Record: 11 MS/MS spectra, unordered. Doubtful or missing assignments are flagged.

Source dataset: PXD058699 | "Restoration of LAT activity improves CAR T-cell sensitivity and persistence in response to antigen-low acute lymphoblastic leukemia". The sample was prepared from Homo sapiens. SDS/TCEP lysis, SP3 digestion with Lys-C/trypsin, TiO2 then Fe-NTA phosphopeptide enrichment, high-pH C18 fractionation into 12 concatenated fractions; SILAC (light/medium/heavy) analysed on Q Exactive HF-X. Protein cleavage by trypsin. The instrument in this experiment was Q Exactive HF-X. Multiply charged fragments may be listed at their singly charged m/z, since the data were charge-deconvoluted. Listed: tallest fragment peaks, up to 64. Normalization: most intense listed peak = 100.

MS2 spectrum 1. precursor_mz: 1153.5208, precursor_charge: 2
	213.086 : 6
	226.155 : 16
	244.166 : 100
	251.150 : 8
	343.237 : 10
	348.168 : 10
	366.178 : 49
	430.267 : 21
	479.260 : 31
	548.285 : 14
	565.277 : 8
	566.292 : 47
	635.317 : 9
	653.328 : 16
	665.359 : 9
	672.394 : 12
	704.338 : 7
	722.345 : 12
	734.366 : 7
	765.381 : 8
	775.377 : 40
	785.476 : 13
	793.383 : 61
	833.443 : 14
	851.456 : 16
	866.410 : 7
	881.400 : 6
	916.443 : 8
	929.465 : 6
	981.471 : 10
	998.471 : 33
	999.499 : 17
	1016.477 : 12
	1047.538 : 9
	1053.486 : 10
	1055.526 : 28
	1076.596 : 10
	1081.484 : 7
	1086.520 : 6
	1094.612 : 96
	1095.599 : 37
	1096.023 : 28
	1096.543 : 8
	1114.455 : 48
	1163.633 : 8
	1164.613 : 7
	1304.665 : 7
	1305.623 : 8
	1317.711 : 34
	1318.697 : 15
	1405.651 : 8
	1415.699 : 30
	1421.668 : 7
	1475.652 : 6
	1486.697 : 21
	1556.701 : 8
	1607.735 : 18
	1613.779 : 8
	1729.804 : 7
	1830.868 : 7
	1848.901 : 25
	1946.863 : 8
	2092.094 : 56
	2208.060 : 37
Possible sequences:
- IDHLSSS(ph)APGS(ph)PPDLLESVPK: 98%
Molecular formula: C94H154N24O39P2; Calculated monoisotopic mass: 2305.0280 Da; Mass error: -0.4 ppm; Bonds covered: 12 of 20; Organism: Homo sapiens; Neutral mass: 2305.027 Da; Order not fixed by the main ion series: I1-H3, P9-S11, P12-D14, L16-E17, P20-K21
Peak labels: 244.166 is y2 | 343.237 is y3 | 430.267 is y4 | 672.394 is y6 | 785.476 is y7 | 1094.612 is y10 | 1415.699 is y13 | 1486.697 is y14 | 366.178 is b3 | 479.260 is b4 | 566.292 is b5 | 653.328 is b6 | 226.155 is y2-H2O | 1076.596 is y10-H2O | 1163.633 is y11-H3PO4 | 1317.711 is y13-H3PO4 | 1729.804 is y17-H3PO4 | 348.168 is b3-H2O | 548.285 is b5-H2O | 635.317 is b6-H2O | 722.345 is b7-H3PO4 | 793.383 is b8-H3PO4 | 1114.455 is b11-H3PO4 | 213.086 is internal PD | 251.150 is internal HL

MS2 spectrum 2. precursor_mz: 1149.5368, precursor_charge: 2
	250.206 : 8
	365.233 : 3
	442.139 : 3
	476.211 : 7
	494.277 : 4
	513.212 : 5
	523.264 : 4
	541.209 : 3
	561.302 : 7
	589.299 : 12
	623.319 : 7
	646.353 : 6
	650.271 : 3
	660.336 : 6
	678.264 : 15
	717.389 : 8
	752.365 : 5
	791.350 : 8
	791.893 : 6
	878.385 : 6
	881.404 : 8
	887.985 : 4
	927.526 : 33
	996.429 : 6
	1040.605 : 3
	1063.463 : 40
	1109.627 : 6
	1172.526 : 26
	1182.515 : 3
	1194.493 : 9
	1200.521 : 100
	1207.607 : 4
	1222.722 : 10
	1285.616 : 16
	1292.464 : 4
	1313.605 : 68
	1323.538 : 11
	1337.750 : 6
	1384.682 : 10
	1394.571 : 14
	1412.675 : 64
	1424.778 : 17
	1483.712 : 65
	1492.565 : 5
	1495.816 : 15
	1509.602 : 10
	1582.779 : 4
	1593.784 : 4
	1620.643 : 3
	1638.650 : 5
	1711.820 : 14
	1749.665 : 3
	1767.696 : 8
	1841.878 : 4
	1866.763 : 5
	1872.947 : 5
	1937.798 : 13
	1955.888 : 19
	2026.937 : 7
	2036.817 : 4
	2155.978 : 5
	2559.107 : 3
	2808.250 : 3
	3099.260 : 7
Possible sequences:
- EPT(ph)PSIASDIS(ph)LPIATQELR: 70%
- EPTPS(ph)IASDIS(ph)LPIATQELR: 20%
Organism: Homo sapiens; Neutral mass: 2297.059 Da
Peak labels (first sequence): 646.353 is y5 | 717.389 is y6 | 927.526 is y8 | 1040.605 is y9 | 1207.607 is y10 | 1593.784 is y14 | 1109.627 is y10-H3PO4 | 1222.722 is y11-H3PO4 | 1337.750 is y12-H3PO4 | 1424.778 is y13-H3PO4 | 1495.816 is y14-H3PO4 | 1872.947 is y17-H2O | 1483.712 is b14-H3PO4

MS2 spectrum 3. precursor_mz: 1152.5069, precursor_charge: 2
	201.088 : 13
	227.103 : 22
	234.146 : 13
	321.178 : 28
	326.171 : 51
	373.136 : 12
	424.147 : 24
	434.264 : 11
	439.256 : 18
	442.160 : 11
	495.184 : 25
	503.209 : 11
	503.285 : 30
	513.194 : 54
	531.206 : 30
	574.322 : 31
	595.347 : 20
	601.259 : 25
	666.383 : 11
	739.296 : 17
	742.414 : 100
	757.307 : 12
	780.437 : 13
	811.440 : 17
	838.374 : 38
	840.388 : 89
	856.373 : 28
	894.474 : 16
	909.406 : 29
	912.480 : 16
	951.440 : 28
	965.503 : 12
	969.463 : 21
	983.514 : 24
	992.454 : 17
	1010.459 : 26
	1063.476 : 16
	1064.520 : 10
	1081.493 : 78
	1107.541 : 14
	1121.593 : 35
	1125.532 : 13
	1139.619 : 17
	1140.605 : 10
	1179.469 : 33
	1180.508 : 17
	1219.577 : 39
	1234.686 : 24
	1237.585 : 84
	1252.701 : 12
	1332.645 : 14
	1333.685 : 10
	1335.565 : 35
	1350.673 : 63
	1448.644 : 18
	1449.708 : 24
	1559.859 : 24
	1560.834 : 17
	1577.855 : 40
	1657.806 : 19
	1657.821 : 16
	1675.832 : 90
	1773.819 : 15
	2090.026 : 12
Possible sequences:
- AEGDGTPEVLGVATS(ph)PAAS(ph)LSSK: 95%
Molecular formula: C90H152N24O42P2; Calculated monoisotopic mass: 2302.9971 Da; Mass error: +0.9 ppm; Bonds covered: 12 of 22; Organism: Homo sapiens; Neutral mass: 2302.999 Da; Order not fixed by the main ion series: A1-E2, G3-D4, G5-T6, P7-E8, G11-V12, A13-S15, P16-A18, S22-K23
Peak labels: 234.146 is y2 | 321.178 is y3 | 434.264 is y4 | 601.259 is y5 | 840.388 is y8 | 1179.469 is y11 | 1335.565 is y13 | 1448.644 is y14 | 1773.819 is y17 | 201.088 is b2 | 373.136 is b4 | 531.206 is b6 | 757.307 is b8 | 856.373 is b9 | 969.463 is b10 | 1125.532 is b12 | 503.285 is y5-H3PO4 | 574.322 is y6-H3PO4 | 742.414 is y8-H3PO4 | 909.406 is y9-H3PO4 | 1010.459 is y10-H3PO4 | 1081.493 is y11-H3PO4 | 1237.585 is y13-H3PO4 | 1350.673 is y14-H3PO4 | 1675.832 is y17-H3PO4 | 513.194 is b6-H2O | 739.296 is b8-H2O | 838.374 is b9-H2O | 951.440 is b10-H2O | 1107.541 is b12-H2O | 503.209 is a6 | 227.103 is internal PE | 326.171 is internal PEV | 439.256 is internal PEVL | 595.347 is internal PEVLGV

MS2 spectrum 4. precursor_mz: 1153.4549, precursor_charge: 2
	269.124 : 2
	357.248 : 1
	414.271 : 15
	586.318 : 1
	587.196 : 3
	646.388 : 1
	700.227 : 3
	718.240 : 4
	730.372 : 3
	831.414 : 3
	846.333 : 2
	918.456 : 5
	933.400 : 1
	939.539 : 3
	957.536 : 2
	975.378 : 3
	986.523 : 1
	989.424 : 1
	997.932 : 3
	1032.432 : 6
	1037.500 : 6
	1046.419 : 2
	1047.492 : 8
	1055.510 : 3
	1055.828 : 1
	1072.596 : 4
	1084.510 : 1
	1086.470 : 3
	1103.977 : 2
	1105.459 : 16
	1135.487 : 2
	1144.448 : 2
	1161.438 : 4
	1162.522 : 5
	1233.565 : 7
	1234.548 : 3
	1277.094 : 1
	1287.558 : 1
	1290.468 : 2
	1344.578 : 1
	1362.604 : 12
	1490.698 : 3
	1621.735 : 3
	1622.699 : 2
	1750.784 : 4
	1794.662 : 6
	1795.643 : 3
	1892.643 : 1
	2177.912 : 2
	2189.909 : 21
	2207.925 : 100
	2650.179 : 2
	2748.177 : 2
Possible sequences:
- SGS(ph)EDEMKEADESTGSGDGPIK: 75%
- S(ph)GSEDEMKEADESTGSGDGPIK: 20%
Organism: Homo sapiens; Neutral mass: 2304.895 Da
Peak labels (first sequence): 357.248 is y3 | 414.271 is y4 | 586.318 is y6 | 730.372 is y8 | 831.414 is y9 | 918.456 is y10 | 1047.492 is y11 | 1162.522 is y12 | 1233.565 is y13 | 1362.604 is y14 | 1490.698 is y15 | 1621.735 is y16 | 1750.784 is y17 | 933.400 is y18^2+ | 997.932 is y19^2+ | 1892.643 is b18 | 1344.578 is y14-H2O | 989.424 is y19-NH3^2+ | 1032.432 is y20-H3PO4^2+ | 587.196 is b6-H3PO4 | 718.240 is b7-H3PO4 | 846.333 is b8-H3PO4 | 975.378 is b9-H3PO4 | 1046.419 is b10-H3PO4 | 1161.438 is b11-H3PO4 | 1290.468 is b12-H3PO4 | 1794.662 is b18-H3PO4 | 1144.448 is prec-H2O^2+

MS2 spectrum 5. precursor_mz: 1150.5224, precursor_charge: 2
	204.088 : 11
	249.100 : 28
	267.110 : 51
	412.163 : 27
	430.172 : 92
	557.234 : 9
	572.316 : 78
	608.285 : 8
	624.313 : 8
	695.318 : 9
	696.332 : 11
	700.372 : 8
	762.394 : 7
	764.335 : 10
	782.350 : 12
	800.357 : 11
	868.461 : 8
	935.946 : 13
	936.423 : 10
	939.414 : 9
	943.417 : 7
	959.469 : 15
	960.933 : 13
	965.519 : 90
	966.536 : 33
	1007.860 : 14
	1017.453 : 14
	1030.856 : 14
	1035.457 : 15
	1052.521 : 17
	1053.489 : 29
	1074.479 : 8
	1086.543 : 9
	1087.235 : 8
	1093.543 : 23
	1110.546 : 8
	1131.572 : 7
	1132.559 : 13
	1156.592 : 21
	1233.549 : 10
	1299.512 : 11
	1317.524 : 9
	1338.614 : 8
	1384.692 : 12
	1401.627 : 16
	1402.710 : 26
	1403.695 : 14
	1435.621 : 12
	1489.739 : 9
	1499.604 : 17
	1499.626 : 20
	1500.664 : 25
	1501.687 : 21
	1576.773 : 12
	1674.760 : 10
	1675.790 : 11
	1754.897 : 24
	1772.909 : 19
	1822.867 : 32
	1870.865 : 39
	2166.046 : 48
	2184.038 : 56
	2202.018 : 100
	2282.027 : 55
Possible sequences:
- EHYPVSSPSS(ph)PSPPAQPGGVSR: 50%
- EHYPVSSPSSPS(ph)PPAQPGGVSR: 30%
- EHYPVSSPS(ph)SPSPPAQPGGVSR: 10%
Organism: Homo sapiens; Neutral mass: 2299.030 Da
Peak labels (first sequence): 572.316 is y6 | 700.372 is y7 | 868.461 is y9 | 965.519 is y10 | 1500.664 is y15 | 1674.760 is y17 | 1870.865 is y19 | 935.946 is y19^2+ | 1017.453 is y20^2+ | 267.110 is b2 | 430.172 is b3 | 800.357 is b7 | 1131.572 is y12-H2O | 1132.559 is y12-NH3 | 1402.710 is y15-H3PO4 | 1489.739 is y16-H3PO4 | 1576.773 is y17-H3PO4 | 1772.909 is y19-H3PO4 | 249.100 is b2-H2O | 412.163 is b3-H2O | 608.285 is b5-H2O | 695.318 is b6-H2O | 782.350 is b7-H2O | 1317.524 is b12-H2O

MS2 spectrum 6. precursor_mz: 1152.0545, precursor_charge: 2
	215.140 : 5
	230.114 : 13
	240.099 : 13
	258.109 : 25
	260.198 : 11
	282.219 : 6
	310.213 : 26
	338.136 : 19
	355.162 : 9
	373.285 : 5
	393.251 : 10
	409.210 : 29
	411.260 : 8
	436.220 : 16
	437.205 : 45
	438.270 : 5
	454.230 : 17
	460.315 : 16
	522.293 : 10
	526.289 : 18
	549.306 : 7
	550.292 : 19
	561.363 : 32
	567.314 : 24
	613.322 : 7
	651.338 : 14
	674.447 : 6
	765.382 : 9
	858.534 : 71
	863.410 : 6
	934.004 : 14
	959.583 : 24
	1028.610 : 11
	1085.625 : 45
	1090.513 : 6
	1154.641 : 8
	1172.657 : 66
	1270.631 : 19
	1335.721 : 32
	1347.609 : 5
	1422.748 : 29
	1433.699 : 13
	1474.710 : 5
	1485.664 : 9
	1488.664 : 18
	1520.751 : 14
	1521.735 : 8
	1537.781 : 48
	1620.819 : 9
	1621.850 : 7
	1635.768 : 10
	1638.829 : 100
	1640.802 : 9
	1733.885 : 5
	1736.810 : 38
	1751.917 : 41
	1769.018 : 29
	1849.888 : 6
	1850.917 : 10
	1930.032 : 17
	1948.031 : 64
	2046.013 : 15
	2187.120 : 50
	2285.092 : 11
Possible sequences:
- QEPVITDSYSGS(ph)TPSITSLIK: 95%
Molecular formula: C97H160N23O39P; Calculated monoisotopic mass: 2302.0981 Da; Mass error: -1.6 ppm; Bonds covered: 14 of 20; Organism: Homo sapiens; Neutral mass: 2302.094 Da; Order not fixed by the main ion series: Q1-E2, D7-S8, S10-S12, P14-S15, I20-K21
Peak labels: 260.198 is y2 | 373.285 is y3 | 460.315 is y4 | 561.363 is y5 | 674.447 is y6 | 858.534 is y8 | 959.583 is y9 | 1270.631 is y12 | 1433.699 is y13 | 1635.768 is y15 | 1736.810 is y16 | 1849.888 is y17 | 2046.013 is y19 | 258.109 is b2 | 355.162 is b3 | 454.230 is b4 | 567.314 is b5 | 1028.610 is y10-H3PO4 | 1085.625 is y11-H3PO4 | 1172.657 is y12-H3PO4 | 1335.721 is y13-H3PO4 | 1422.748 is y14-H3PO4 | 1537.781 is y15-H3PO4 | 1638.829 is y16-H3PO4 | 1751.917 is y17-H3PO4 | 1948.031 is y19-H3PO4 | 240.099 is b2-H2O | 338.136 is b3-NH3 | 436.220 is b4-H2O | 437.205 is b4-NH3 | 549.306 is b5-H2O | 550.292 is b5-NH3 | 651.338 is b6-NH3 | 765.382 is b7-H2O | 1347.609 is b13-H3PO4 | 230.114 is a2 | 215.140 is internal IT | 310.213 is internal PVI | 411.260 is internal PVIT | 526.289 is internal PVITD | 613.322 is internal PVITDS

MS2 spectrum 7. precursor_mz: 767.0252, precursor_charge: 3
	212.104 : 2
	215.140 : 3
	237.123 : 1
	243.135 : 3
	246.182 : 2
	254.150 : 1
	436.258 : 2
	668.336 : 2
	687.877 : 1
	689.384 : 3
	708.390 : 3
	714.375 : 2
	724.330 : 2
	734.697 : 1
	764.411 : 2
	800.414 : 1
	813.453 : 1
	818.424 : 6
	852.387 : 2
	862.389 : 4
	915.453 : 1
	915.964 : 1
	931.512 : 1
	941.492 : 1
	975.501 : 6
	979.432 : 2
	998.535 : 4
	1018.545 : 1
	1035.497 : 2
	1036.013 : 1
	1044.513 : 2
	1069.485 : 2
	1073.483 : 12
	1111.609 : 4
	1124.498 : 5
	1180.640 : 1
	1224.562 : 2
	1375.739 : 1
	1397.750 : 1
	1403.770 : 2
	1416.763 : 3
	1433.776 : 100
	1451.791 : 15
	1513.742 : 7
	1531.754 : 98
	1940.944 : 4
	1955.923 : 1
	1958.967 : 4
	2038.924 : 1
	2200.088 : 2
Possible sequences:
- IEENS(ph)LKEEESIEGEKEVK: 85%
Molecular formula: C93H156N23O42P; Calculated monoisotopic mass: 2298.0516 Da; Mass error: +1.0 ppm; Bonds covered: 6 of 18; Organism: Homo sapiens; Neutral mass: 2298.054 Da; Order not fixed by the main ion series: I1-E2, E3-E10, G14-E17, V18-K19
Peak labels: 246.182 is y2 | 689.384 is y6 | 818.424 is y7 | 931.512 is y8 | 1018.545 is y9 | 243.135 is b2 | 800.414 is y7-H2O | 1958.967 is y17-H3PO4 | 2038.924 is y17-H2O | 1044.513 is y18-H3PO4^2+ | 1955.923 is b17-H3PO4 | 215.140 is a2

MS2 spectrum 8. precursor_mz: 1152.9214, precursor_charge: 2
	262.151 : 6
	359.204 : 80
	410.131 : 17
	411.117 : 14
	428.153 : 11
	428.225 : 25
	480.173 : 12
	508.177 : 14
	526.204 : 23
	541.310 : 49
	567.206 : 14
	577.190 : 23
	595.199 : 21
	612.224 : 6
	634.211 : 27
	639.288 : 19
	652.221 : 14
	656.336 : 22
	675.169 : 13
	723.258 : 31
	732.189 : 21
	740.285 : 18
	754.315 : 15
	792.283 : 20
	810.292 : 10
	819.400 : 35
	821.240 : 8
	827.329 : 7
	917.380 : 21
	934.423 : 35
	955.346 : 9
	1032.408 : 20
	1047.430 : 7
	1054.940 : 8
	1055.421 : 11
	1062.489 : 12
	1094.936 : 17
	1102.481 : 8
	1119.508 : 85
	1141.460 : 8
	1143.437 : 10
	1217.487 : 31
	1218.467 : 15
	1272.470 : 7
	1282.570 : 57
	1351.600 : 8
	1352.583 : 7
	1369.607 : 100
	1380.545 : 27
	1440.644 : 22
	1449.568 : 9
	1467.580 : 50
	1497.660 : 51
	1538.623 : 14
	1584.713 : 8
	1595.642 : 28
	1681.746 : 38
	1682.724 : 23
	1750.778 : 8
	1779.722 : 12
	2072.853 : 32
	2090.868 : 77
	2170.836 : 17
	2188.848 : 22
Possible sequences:
- QDDS(ph)PSGASYGQDYDLS(ph)PSR: 99%
Molecular formula: C88H131N25O44P2; Calculated monoisotopic mass: 2303.8257 Da; Mass error: +1.1 ppm; Bonds covered: 13 of 19; Organism: Homo sapiens; Neutral mass: 2303.828 Da; Order not fixed by the main ion series: Q1-S4, P5-S6, G11-Q12, S19-R20
Peak labels: 262.151 is y2 | 359.204 is y3 | 526.204 is y4 | 639.288 is y5 | 754.315 is y6 | 917.380 is y7 | 1032.408 is y8 | 1217.487 is y10 | 1380.545 is y11 | 1467.580 is y12 | 1538.623 is y13 | 1595.642 is y14 | 1779.722 is y16 | 428.225 is y4-H3PO4 | 541.310 is y5-H3PO4 | 656.336 is y6-H3PO4 | 819.400 is y7-H3PO4 | 934.423 is y8-H3PO4 | 1062.489 is y9-H3PO4 | 1143.437 is y9-NH3 | 1119.508 is y10-H3PO4 | 1282.570 is y11-H3PO4 | 1369.607 is y12-H3PO4 | 1449.568 is y12-H2O | 1440.644 is y13-H3PO4 | 1497.660 is y14-H3PO4 | 1681.746 is y16-H3PO4 | 612.224 is b6-H3PO4 | 740.285 is b8-H3PO4 | 821.240 is b8-NH3

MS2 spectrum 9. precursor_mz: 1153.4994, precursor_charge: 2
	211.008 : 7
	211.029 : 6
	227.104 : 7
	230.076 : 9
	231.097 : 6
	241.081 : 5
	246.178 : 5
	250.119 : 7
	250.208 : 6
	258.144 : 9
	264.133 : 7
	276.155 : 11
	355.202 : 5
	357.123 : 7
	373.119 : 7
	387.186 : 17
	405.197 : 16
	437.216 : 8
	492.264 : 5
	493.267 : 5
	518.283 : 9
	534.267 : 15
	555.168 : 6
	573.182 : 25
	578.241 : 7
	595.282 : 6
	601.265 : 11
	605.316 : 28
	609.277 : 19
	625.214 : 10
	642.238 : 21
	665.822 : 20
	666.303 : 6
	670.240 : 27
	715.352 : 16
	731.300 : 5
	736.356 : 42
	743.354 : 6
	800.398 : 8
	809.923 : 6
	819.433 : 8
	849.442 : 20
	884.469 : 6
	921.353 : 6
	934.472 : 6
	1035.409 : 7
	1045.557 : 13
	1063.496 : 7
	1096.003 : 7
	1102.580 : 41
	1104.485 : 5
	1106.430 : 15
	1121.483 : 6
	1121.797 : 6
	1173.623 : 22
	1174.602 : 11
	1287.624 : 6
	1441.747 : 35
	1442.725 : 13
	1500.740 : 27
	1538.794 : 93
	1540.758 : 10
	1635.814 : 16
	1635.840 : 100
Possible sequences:
- (pyro)-QMNM(ox)S(ph)PPPGNAGPVIMSIEEK: 50%
- (pyro)-QM(ox)NMS(ph)PPPGNAGPVIMSIEEK: 45%
Neutral mass: 2304.984 Da
Peak labels (first sequence): 276.155 is y2 | 405.197 is y3 | 518.283 is y4 | 605.316 is y5 | 736.356 is y6 | 849.442 is y7 | 1045.557 is y9 | 1102.580 is y10 | 1173.623 is y11 | 1441.747 is y14 | 1538.794 is y15 | 1635.840 is y16 | 357.123 is b3 | 258.144 is y2-H2O | 387.186 is y3-H2O | 809.923 is y16-NH3^2+ | 573.182 is b5-H3PO4 | 670.240 is b6-H3PO4 | 921.353 is b9-H3PO4 | 1035.409 is b10-H3PO4 | 1106.430 is b11-H3PO4 | 437.216 is internal PPGNA | 534.267 is internal PPPGNA

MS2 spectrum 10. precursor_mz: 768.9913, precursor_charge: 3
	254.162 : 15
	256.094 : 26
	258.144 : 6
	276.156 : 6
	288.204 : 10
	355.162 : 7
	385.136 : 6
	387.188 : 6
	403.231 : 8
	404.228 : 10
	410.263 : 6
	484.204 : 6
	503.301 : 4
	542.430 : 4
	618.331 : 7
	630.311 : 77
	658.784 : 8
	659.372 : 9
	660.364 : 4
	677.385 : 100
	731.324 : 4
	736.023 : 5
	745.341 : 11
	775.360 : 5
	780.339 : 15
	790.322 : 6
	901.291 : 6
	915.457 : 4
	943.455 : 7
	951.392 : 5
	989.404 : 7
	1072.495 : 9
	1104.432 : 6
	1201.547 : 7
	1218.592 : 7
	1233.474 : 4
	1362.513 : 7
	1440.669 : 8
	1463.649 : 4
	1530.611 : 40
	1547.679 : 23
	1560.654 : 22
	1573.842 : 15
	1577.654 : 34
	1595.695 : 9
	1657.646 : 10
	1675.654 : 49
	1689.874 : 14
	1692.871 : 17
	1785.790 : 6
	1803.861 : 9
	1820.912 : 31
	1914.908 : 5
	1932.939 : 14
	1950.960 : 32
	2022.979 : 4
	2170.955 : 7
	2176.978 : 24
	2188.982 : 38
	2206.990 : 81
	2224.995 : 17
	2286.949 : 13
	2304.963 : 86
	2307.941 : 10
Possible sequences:
- RPRPST(ph)PAEEDEDDPEQEK: 50%
- RPRPS(ph)TPAEEDEDDPEQEK: 45%
Organism: Homo sapiens; Neutral mass: 2303.952 Da
Peak labels (first sequence): 276.156 is y2 | 630.311 is y5 | 745.341 is y6 | 989.404 is y8 | 1104.432 is y9 | 1233.474 is y10 | 1362.513 is y11 | 1530.611 is y13 | 254.162 is b2 | 410.263 is b3 | 775.360 is b6 | 943.455 is b8 | 1072.495 is b9 | 1201.547 is b10 | 658.784 is b11^2+ | 1560.654 is b13 | 1675.654 is b14 | 951.392 is b16^2+ | 258.144 is y2-H2O | 387.188 is y3-NH3 | 677.385 is b6-H3PO4 | 1218.592 is b11-H3PO4 | 1657.646 is b14-H2O | 915.457 is a8 | 2304.963 is prec | 355.162 is internal PEQ | 484.204 is internal PEQE

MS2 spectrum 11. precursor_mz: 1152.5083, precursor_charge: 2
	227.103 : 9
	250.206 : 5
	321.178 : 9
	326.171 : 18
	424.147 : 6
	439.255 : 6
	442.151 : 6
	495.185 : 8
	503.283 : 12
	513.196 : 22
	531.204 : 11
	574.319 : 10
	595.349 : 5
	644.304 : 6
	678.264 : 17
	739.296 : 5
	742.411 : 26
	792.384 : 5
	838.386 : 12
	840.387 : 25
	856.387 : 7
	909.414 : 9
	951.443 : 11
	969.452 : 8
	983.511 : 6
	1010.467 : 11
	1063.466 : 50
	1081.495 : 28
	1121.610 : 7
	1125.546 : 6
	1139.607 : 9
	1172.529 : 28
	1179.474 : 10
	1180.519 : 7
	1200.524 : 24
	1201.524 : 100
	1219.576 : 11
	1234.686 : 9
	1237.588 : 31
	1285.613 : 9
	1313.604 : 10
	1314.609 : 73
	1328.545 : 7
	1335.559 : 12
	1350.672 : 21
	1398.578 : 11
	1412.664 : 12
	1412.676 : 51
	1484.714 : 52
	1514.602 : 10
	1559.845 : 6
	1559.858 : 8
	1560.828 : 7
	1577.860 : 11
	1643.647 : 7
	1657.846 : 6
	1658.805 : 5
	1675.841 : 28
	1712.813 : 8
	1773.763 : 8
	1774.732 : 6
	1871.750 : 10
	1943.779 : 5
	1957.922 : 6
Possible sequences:
- AEGDGTPEVLGVATS(ph)PAAS(ph)LSSK: 75%
- AEGDGTPEVLGVATS(ph)PAASLSS(ph)K: 10%
- AEGDGTPEVLGVATS(ph)PAASLS(ph)SK: 5%
Organism: Homo sapiens; Neutral mass: 2303.002 Da
Peak labels (first sequence): 321.178 is y3 | 840.387 is y8 | 1179.474 is y11 | 1335.559 is y13 | 531.204 is b6 | 969.452 is b10 | 1125.546 is b12 | 503.283 is y5-H3PO4 | 574.319 is y6-H3PO4 | 742.411 is y8-H3PO4 | 909.414 is y9-H3PO4 | 1010.467 is y10-H3PO4 | 1081.495 is y11-H3PO4 | 1237.588 is y13-H3PO4 | 1350.672 is y14-H3PO4 | 1675.841 is y17-H3PO4 | 513.196 is b6-H2O | 739.296 is b8-H2O | 951.443 is b10-H2O | 326.171 is internal PEV | 439.255 is internal PEVL | 595.349 is internal PEVLGV